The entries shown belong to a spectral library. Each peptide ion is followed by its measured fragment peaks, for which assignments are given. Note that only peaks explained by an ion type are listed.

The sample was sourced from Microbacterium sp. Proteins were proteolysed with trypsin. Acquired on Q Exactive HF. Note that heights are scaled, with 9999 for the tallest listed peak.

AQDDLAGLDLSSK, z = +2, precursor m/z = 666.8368
<peaks>
183.08/7026 = b2-NH3
200.10/9999 = b2
298.11/1255 = b3-NH3
321.18/2307 = y3
434.26/1396 = y4
549.29/1571 = y5
719.39/7348 = y7
790.43/8896 = y8
903.52/1412 = y9
1018.54/2478 = y10
1133.56/7499 = y11
</peaks>
Reliability: confident